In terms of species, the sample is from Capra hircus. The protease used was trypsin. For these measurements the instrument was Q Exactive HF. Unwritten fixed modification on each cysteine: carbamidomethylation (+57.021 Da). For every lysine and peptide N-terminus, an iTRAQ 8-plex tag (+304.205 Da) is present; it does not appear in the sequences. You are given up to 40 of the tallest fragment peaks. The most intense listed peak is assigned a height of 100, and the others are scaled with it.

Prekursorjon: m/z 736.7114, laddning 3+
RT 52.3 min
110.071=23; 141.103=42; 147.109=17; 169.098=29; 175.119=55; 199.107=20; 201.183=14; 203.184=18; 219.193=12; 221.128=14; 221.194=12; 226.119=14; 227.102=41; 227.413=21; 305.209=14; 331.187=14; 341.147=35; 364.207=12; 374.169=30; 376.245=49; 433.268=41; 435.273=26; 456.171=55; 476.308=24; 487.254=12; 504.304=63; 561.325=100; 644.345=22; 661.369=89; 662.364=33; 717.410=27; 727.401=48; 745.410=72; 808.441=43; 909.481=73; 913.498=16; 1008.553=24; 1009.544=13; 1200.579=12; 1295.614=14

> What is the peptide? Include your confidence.
AGAGPSPAGDDVTFPEFLR
Confidence in the match: secure, 99%
Alternative assignments: none

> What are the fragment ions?
internal-PA-CO = 141.103; internal-PA = 169.098; y1 = 175.119; internal-PE-CO = 199.107; internal-AGP = 226.119; internal-PE = 227.102; y5²⁺ = 331.187; internal-PAGD = 341.147; internal-FPE = 374.169; b1 = 376.245; b2 = 433.268; y3 = 435.273; internal-PAGDD = 456.171; a3 = 476.308; internal-PEFL = 487.254; b3 = 504.304; b4 = 561.325; y5-NH3 = 644.345; y5 = 661.369; b6-H2O = 727.401; b6 = 745.410; y6 = 808.441; y7 = 909.481; b8 = 913.498; y8 = 1008.553; b11 = 1200.579; y11 = 1295.614

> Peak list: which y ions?
y1, y3, y5, y6, y7, y8 and y11.

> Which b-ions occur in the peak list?
b1, b2, b3, b4, b6, b8 and b11.

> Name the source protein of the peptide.
Carbohydrate sulfotransferase (CHST14, A0A452DR63), residues 247 to 265; number of other genes with the same peptide: 2.